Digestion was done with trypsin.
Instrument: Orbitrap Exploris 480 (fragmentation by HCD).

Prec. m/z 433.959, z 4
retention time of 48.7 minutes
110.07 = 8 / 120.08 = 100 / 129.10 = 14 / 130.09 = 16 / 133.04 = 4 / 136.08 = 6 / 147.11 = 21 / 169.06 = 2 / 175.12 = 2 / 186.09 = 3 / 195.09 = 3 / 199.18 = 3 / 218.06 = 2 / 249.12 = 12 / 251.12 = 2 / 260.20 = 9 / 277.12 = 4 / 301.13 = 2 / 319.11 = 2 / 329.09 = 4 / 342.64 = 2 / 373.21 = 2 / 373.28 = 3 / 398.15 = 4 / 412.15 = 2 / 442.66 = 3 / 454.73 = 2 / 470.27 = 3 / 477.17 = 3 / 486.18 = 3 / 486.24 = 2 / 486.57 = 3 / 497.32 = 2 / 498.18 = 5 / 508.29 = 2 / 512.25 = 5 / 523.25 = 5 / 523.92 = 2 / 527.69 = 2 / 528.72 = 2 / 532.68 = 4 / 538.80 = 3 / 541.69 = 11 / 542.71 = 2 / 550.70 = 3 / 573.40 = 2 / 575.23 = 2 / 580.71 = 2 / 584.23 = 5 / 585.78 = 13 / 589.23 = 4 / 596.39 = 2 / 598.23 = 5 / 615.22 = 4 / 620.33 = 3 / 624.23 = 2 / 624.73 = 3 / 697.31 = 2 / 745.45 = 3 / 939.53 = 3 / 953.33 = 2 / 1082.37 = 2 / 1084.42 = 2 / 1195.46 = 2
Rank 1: FEGC[Carbamidomethyl]YHGHGDSLLIK
Est. probability: 0.99
Share of listed intensity explained: 66% | Bonds covered: 10 of 14 | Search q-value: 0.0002 | Stretches of unproven order: F1-E2, G3-C4, G7-H8, G9-D10
Peaks accounted for: 110.07 H immonium | 120.08 F immonium | 129.10 y1-18 | 130.09 y1-17 | 133.04 C(cam) immonium | 136.08 Y immonium | 147.11 y1 | 195.09 internal HG | 218.06 internal GC[Carbamidomethyl] | 249.12 a2 | 260.20 y2 | 277.12 b2 | 301.13 internal YH | 373.28 y3 | 470.27 y9(2+) | 486.24 y13(3+) | 486.57 y13(3+) iso1 | 538.80 y10(2+) | 573.40 y5 | 580.71 b10(2+) | 615.22 b11-18(2+) | 620.33 y11(2+) | 624.23 b11(2+) | 624.73 b11(2+) iso1 | 745.45 y7 | 939.53 y9